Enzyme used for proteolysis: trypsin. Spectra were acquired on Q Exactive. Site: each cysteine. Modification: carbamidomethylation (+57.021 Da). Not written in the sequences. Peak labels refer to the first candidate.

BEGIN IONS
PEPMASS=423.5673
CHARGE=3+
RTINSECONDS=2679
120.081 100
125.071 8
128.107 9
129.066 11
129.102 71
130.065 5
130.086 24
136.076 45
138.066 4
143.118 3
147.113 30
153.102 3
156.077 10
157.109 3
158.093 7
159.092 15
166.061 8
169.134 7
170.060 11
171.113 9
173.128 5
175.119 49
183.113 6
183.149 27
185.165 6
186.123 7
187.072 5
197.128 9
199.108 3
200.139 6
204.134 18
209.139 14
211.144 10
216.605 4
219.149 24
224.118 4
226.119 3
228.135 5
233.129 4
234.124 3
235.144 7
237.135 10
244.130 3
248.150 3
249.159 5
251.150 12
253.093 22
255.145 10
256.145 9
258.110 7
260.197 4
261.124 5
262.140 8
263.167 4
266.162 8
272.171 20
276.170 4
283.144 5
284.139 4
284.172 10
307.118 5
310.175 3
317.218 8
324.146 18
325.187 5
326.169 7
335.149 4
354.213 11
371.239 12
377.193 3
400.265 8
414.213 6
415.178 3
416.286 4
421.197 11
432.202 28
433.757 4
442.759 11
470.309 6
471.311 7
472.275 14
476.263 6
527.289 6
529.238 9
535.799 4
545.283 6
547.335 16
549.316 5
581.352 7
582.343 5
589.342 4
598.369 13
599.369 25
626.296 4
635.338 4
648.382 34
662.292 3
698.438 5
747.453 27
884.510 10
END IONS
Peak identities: imm(F) (120.081) | y1-H2O+ (157.109) | y1-NH3+ (158.093) | imm(W) (159.092) | a2+ (171.113) | y1+ (175.119) | b2+ (199.108) | y2-NH3+ (255.145) | y2+ (272.171) | y3+ (400.265) | internal PWH (421.197) | y7-H2O++ (433.757) | y7++ (442.759) | y8-NH3++ (527.289) | y8++ (535.799) | y4+ (547.335) | y5+ (648.382) | y6+ (747.453) | y7+ (884.510)
Hits:
- TPWHVTFKPR	99%
Formula: C61H89N17O13
Error: -2.0 ppm
Explained intensity: 31%
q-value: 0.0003
Precursor neutral mass: 1267.680 Da
Probable co-eluting peptide: YLHDPVLPCR, charge 3, m/z 423.88; its peaks: y2+ (335.149) | b3+ (414.213) | y3+ (432.202) | b4+ (529.238) | y4+ (545.283) | b5+ (626.296)